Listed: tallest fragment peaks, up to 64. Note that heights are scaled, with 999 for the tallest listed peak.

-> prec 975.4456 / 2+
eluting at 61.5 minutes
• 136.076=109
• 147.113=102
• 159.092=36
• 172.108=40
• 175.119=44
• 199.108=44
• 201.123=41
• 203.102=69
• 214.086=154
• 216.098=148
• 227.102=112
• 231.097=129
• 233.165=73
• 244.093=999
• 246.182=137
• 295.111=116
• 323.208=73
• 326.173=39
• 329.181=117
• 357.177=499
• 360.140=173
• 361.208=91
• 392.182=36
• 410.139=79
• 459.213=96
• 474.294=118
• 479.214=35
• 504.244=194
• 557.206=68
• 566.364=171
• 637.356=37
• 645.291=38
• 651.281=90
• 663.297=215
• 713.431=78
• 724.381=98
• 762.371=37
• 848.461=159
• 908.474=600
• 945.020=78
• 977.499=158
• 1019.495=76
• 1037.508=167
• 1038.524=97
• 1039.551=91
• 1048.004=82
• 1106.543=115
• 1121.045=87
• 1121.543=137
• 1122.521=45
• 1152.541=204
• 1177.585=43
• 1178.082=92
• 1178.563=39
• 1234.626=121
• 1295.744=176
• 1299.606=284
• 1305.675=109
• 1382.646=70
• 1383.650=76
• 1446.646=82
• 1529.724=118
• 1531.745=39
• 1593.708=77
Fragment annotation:
  147.113 y(1)+ +K
  246.182 y(2)+ +V
  361.208 y(3)+ +D
  474.294 y(4)+ +L
  637.356 y(5)+ +Y
  724.381 y(6)+ +S
  908.474 y(8)+ +PS
  1037.508 y(9)+ +E
  1152.541 y(10)+ +D
  1299.606 y(11)+ +F
  1446.646 y(12)+ +M[+15.9949]
  1593.708 y(13)+ +F
  244.093 b(2)+ +[+57.0215]-AD
  357.177 b(3)+ +I
  504.244 b(4)+ +F
  651.281 b(5)+ +M[+15.9949]
  1019.495 y(9)-H2O+
  1382.646 y(12)-CH4SO+
  1529.724 y(13)-CH4SO+
  216.098 a(2)+
  329.181 a(3)+
  199.108 int(EP-CO)
  227.102 int(EP)
  295.111 int(FM[+15.9949])
  392.182 int(YLD)
  410.139 int(M[+15.9949]FD)
  479.214 int(SYLD)
  557.206 int(FM[+15.9949]FD)
  663.297 int(PSSYLD)
  136.076 immonium Y
  1383.650 y(12)-CH4SO+ 13C
What it could be:
  [+57.0215]-ADIFM[+15.9949]FDEPSSYLDVK: more likely than not
Observed mass: 1948.877 Da

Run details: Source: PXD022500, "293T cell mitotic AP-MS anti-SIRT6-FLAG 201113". Sample: Homo sapiens. Experimental condition: strain: HEK293T; material: cells; treatment: paclitaxel (mitotic arrest); time: mitosis; medium: DMEM with 10% fetal bovine serum; extract: anti-FLAG immunoprecipitation, in-gel digest. Protein digestion was performed with trypsin. How were the spectra acquired? On Q Exactive HF, using HCD.